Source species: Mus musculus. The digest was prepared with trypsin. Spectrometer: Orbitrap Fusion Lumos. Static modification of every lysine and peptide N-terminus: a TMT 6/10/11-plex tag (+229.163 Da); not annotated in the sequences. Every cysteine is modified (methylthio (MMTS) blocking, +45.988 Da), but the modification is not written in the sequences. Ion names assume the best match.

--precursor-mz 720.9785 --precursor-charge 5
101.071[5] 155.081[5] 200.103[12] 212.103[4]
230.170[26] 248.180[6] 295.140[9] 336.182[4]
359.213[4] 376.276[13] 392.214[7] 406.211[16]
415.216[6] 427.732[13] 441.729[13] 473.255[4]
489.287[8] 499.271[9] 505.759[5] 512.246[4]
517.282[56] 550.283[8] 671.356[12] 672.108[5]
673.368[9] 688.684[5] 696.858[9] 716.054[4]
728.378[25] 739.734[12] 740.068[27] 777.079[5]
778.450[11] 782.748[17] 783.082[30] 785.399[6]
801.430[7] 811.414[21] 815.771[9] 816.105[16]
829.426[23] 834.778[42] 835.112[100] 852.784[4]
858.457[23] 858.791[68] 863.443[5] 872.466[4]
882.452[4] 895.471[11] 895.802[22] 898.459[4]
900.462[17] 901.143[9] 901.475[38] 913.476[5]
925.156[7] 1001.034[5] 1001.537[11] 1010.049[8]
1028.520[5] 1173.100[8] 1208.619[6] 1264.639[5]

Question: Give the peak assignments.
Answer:
y(1) +K	376.28
y(5)	778.45
y(14)+++	673.37
y(15)+++ +Q	716.05
y(16)+++ +A	739.73
y(17)+++ +E	782.75
y(18)+++ +V	815.77
y(19)+++ +G	834.78
y(20)+++ +A	858.46
y(21)+++ +Q	901.14
b(1) +E	359.21
b(3) +GT	517.28
b(5) +PG	671.36
b(6) +G	728.38
b(7) +T	829.43
b(8) +A	900.46
b(9) +Q	1028.52
y(14)-NH3++	1001.03
b(3)-H2O	499.27
b(7)-H2O	811.41
b(8)-H2O	882.45
a(3)	489.29
a(7)	801.43
a(8)	872.47
int(PGG)	212.10
int(PGGTAQ)	512.25
immonium Q	101.07
intact tag	230.17
y(16)+++ isotope	740.07
y(17)+++ isotope	783.08
y(18)+++ isotope	816.11
y(19)+++ isotope	835.11
y(20)+++ isotope	858.79
y(14)-NH3++ isotope	1001.54

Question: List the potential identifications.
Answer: EGTPGGTAQAGVEAQPARAENEKDATTEK [99%]